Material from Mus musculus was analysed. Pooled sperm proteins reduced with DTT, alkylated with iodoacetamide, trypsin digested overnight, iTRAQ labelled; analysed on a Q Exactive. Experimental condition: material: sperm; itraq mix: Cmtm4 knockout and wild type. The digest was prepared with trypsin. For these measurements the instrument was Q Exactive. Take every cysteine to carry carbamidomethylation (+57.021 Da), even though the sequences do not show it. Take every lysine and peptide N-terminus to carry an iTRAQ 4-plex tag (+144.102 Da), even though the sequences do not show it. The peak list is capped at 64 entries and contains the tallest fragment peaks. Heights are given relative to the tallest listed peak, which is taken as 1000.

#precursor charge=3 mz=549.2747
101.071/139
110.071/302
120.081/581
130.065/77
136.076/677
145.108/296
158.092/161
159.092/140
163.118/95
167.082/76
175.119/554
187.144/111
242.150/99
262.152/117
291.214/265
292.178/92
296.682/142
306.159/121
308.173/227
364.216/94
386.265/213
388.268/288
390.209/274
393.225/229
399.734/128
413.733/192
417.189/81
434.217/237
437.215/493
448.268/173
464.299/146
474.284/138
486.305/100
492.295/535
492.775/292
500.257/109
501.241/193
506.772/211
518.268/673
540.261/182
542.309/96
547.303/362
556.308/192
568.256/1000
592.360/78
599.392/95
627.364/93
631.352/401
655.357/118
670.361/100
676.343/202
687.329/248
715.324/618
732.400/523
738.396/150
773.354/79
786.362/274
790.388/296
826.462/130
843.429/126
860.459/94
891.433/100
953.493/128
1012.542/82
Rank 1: YEMFAQTLQQSR (0.99)
Modifications: only the fixed ones; Chemical formula: C69[13C]3H112N19[15N]O22S; Calculated mass: 1644.8052 Da; Bond coverage: 11 of 11; Species: Mus musculus; Measured neutral mass: 1644.802 Da; Order taken from the database: none
Peak annotations: Imm-Q (101.071); Imm-F (120.081); Imm-Y (136.076); whole tag (145.108); y1-NH3 (158.092); y1 (175.119); LQ internal (242.150); y2 (262.152); b1 (308.173); y3 (390.209); b2 (437.215); y4-H2O (500.257); y4-NH3 (501.241); y4 (518.268); a3 (540.261); b3 (568.256); y5 (631.352); a4 (687.329); b4 (715.324); y6 (732.400); b5 (786.362); y7-NH3 (843.429); y7 (860.459)